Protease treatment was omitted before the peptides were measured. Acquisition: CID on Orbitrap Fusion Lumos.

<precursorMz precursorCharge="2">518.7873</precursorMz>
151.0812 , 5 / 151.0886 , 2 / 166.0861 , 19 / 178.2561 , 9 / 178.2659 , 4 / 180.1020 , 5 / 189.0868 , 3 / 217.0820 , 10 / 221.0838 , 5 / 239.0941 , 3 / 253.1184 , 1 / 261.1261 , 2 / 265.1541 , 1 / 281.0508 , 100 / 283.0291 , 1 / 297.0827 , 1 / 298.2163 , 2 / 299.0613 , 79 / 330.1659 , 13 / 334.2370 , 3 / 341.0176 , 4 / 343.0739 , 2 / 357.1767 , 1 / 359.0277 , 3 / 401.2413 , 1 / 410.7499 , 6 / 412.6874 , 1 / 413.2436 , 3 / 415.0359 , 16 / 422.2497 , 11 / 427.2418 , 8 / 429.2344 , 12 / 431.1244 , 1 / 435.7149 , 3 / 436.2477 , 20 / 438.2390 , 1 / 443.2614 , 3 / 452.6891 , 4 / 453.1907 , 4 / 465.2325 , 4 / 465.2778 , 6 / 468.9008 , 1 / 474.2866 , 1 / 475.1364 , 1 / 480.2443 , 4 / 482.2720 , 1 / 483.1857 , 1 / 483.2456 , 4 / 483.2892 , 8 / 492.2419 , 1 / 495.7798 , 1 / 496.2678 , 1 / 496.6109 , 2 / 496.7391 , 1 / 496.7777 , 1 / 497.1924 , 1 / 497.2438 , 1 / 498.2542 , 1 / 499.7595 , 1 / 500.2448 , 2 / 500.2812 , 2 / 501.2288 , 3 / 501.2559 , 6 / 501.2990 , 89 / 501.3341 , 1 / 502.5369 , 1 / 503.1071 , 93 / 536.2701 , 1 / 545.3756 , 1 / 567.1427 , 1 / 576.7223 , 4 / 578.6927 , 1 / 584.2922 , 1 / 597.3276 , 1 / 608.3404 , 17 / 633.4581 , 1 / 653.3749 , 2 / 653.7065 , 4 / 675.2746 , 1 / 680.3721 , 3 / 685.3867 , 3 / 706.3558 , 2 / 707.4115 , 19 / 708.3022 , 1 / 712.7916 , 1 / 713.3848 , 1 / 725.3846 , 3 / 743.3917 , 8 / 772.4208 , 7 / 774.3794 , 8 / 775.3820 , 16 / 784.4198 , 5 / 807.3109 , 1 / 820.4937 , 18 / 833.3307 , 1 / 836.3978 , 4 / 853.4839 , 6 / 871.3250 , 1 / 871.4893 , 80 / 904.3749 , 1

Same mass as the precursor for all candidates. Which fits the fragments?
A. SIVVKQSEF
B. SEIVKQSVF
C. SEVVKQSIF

B, SEIVKQSVF. Matched b and y ion counts: 3 for A, 14 for B and 6 for C.

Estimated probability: 99%
Interpreted peaks:
  871.4893 b8
  436.2477 b8(2+)
  166.0861 y1
  707.4115 y6
  820.4937 y7
  608.3404 y5
  330.1659 b3
  429.2344 b4
  217.0820 b2
  427.2418 b8-H2O(2+)
  772.4208 b7
  853.4839 b8-H2O
  410.7499 y7(2+)
  480.2443 y4
  685.3867 b6
  443.2614 internal VKQS
  189.0868 a2
  265.1541 y2
  401.2413 a4